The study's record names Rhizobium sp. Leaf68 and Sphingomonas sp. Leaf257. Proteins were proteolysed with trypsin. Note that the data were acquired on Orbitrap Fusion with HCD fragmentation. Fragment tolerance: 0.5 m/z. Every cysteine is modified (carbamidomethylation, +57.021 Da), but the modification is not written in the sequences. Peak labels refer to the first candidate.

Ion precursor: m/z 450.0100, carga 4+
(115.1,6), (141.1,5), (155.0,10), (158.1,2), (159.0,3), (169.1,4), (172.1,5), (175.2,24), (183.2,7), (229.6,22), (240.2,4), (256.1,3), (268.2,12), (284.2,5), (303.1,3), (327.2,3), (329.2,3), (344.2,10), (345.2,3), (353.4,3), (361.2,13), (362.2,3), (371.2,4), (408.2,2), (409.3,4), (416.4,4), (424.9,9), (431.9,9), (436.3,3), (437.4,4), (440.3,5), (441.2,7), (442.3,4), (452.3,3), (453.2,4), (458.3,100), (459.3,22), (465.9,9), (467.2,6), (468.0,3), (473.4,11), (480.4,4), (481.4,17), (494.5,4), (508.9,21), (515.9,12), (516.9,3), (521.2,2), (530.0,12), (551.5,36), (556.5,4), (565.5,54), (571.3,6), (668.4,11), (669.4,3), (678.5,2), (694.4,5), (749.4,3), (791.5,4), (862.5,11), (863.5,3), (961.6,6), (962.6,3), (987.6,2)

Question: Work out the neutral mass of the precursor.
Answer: Multiplying (m/z − 1.00728) by 4 gives a neutral mass of 1796.011 Da.

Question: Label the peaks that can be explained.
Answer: 458.3: y3; 565.5: b11 2+; 175.2: y1; 229.6: y3 2+; 459.3: y3 isotope; 481.4: b9 2+; 361.2: y2; 530.0: b10 2+; 668.4: y5; 344.2: y2-NH3; 424.9: b8 2+; 441.2: y3-NH3; 961.6: b9; 571.3: y4; 694.4: b6; 791.5: b7; 453.2: b4; 669.4: y5 isotope; 159.0: Imm-W; 962.6: b9 isotope; 362.2: y2 isotope; 158.1: y1-NH3

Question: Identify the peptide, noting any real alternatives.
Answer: LDSHKIPGLPAPLPWR, probability 0.99

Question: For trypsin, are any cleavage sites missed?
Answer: n = 1; after K5.

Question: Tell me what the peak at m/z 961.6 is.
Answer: m/z 961.6 is b9: the first 9 residues (LDSHKIPGL), charge 1+.

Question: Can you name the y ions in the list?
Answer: y1, y2, y3, y4 and y5.